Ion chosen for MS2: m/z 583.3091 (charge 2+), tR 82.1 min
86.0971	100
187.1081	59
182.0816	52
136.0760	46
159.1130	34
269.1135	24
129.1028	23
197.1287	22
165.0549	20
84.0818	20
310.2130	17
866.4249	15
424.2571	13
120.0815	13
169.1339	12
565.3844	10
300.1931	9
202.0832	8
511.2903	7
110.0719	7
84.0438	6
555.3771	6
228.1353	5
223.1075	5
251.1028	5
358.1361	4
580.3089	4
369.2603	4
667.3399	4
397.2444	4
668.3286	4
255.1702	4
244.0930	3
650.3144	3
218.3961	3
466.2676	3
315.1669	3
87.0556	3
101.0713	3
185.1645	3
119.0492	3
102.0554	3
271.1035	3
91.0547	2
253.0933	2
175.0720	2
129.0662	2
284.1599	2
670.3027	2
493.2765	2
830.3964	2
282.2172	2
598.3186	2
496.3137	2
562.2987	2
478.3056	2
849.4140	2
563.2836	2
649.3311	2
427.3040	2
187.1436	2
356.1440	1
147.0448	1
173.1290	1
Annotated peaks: [(182.0816, "y(1) +Y"), (269.1135, "y(2) +S"), (356.1440, "y(3) +S"), (670.3027, "y(6) +LNS"), (866.4249, "y(8) +PV"), (187.1081, "b(2) +SV"), (300.1931, "b(3) +I"), (397.2444, "b(4) +P"), (496.3137, "b(5) +V"), (251.1028, "y(2)-H2O"), (478.3056, "b(5)-H2O"), (159.1130, "a(2)"), (169.1339, "int PV-CO"), (175.0720, "int SS"), (197.1287, "int PV"), (202.0832, "int NS"), (228.1353, "int LN"), (310.2130, "int VIP"), (315.1669, "int LNS"), (424.2571, "int PVLN"), (511.2903, "int PVLNS"), (598.3186, "int PVLNSS"), (86.0971, "imm. L/I"), (87.0556, "imm. N"), (136.0760, "imm. Y")]
Match: SVIPVLNSSSY (prob. 0.99)
PTMs: none
Cleavages seen: 7 of 10
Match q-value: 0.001
Protein: Centromere protein I (CENPI, Q92674)
Taxon: Homo sapiens
Neutral mass: 1164.604 Da
Order taken from the database: S1-V2, L6-S8

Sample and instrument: Sampled organism(s): Homo sapiens. The sample: extract: MHC class I immunoprecipitated peptides. Undigested sample; no protease applied. Spectra were acquired on orbitrap.